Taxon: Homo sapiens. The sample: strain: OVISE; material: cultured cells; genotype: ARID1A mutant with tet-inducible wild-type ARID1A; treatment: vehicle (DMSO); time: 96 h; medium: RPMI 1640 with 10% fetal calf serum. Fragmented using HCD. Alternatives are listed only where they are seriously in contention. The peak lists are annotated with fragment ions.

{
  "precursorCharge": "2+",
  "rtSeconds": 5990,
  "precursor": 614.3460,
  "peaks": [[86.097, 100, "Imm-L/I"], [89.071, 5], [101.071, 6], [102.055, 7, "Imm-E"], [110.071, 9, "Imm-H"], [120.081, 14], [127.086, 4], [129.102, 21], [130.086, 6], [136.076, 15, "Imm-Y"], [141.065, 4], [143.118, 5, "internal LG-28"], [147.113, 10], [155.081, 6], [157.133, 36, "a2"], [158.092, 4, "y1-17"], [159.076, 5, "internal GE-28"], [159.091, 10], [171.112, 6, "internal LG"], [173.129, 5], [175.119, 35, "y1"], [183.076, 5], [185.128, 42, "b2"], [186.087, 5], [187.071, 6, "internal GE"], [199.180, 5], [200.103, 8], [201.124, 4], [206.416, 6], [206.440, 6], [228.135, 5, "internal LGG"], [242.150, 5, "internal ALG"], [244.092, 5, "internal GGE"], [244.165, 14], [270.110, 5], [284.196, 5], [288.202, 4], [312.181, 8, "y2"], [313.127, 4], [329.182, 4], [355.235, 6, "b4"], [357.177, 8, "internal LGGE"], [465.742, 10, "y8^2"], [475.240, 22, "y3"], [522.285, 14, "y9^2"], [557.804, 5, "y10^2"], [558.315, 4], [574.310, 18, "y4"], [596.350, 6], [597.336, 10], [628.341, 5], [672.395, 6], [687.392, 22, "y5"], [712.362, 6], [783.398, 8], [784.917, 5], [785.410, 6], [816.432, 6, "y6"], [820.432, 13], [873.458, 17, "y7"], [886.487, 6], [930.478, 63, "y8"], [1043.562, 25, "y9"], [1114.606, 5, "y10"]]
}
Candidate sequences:
* LALGGELVYHR - 99%
PTMs: none | Formula: C56H90N16O15 | Monoisotopic mass: 1226.6772 Da | Mass error: +0.2 ppm | Share of listed intensity explained: 68% | From protein: Mitochondrial import receptor subunit TOM40 homolog (TOMM40, O96008) | Organism: Homo sapiens | Measured neutral mass: 1226.677 Da